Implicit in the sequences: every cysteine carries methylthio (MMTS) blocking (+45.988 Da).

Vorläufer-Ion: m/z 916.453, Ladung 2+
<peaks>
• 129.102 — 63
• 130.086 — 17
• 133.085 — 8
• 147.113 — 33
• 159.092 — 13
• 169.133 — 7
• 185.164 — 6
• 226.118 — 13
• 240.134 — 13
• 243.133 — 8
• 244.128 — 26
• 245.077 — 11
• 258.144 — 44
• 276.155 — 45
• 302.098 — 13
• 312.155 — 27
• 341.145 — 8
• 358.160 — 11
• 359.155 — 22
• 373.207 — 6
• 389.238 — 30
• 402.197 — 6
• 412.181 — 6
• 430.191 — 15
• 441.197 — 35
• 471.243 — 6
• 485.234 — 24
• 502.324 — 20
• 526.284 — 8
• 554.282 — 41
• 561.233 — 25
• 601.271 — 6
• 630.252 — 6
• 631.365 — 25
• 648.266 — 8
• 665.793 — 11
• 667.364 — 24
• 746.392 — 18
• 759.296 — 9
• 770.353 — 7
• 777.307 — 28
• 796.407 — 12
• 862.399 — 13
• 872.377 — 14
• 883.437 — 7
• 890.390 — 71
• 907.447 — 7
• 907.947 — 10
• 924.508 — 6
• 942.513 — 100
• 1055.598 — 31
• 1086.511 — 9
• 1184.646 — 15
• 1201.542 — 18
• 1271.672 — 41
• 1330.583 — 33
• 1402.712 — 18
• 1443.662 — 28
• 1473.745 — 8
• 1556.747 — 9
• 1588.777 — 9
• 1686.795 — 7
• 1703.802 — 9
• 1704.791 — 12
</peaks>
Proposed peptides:
  KDDAMSELPVDELIEK (high)
Modified residues: none
Explained intensity: 90%
Bond coverage: 14 of 15
Measured neutral mass: 1830.891 Da
Stretches of unproven order: P9-V10
Marked peaks: y1-18 (129.102), y1-17 (130.086), y1 (147.113), b2-18 (226.118), int. EL (243.133), b2 (244.128), int. DE (245.077), y2-18 (258.144), y2 (276.155), int. DDA (302.098), int. PVD (312.155), b3-18 (341.145), int. DEL (358.160), b3 (359.155), y3 (389.238), a4 (402.197), b4-18 (412.181), b4 (430.191), int. PVDE (441.197), int. DELI (471.243), y4 (502.324), int. PVDEL (554.282), b5 (561.233), b11(2+) (601.271), b6-18 (630.252), y5 (631.365), b6 (648.266), b12(2+) (665.793), int. PVDELI (667.364), y6 (746.392), b7-18 (759.296), b7 (777.307), a8 (862.399), b8-18 (872.377), b8 (890.390), precursor-18(2+) (907.447), precursor-17(2+) (907.947), y8-18 (924.508), y8 (942.513), y9 (1055.598), b10 (1086.511), y10 (1184.646), b11 (1201.542), y11 (1271.672), b12 (1330.583), y12 (1402.712), b13 (1443.662), y13 (1473.745), b14 (1556.747), y14 (1588.777), y15 (1703.802)

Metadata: Organism of origin: Marchantia polymorpha. Enzyme used for proteolysis: trypsin. The instrument in this experiment was Orbitrap Exploris 480; ions were fragmented by HCD.